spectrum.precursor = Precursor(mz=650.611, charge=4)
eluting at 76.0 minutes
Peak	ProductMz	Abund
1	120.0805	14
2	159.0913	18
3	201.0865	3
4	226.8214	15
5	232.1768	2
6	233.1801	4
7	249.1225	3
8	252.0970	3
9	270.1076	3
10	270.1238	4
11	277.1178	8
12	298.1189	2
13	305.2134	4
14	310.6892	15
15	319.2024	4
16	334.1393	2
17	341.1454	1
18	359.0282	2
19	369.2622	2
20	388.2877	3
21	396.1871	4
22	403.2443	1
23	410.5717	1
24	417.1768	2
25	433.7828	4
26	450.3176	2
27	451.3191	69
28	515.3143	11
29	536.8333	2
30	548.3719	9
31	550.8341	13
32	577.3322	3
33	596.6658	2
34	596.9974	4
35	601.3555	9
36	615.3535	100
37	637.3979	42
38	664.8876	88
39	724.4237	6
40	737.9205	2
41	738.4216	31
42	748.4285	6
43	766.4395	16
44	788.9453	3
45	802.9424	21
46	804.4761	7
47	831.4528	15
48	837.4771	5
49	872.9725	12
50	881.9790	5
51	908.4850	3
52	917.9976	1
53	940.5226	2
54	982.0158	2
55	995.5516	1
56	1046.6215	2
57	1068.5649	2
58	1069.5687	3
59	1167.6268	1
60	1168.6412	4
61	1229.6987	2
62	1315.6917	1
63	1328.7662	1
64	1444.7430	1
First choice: (tmtpro)-K(tmtpro)EYAEVFEGTAEWK(tmtpro)
Estimated probability: 99%
Molecular formula: C102[13C]21H186N20[15N]6O34 | Calculated mass: 2598.4151 Da | Explained intensity: 82% | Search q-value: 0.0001
Ions assigned:
y1+: 451.3191
y2+: 637.3979
y2++: 319.2024
y3+: 766.4395
y4+: 837.4771
y6+: 995.5516
b1++: 369.2622
b2++: 433.7828
b3++: 515.3143
b4++: 550.8341
b5+: 1229.6987
b5++: 615.3535
b6+: 1328.7662
b6++: 664.8876
b7++: 738.4216
b8++: 802.9424
b9++: 831.4528
b10++: 881.9790
b12++: 982.0158
y2-NH3++: 310.6892
y3-H2O+: 748.4285
b10-H2O++: 872.9725
b11-H2O++: 908.4850
int. AE: 201.0865
int. FE-CO: 249.1225
int. FE: 277.1178
int. FEG: 334.1393
imm(F): 120.0805
imm(W): 159.0913
tag ion: 305.2134

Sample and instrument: Digestion of the proteins employed trypsin. What were the spectra measured on? Orbitrap Fusion Lumos.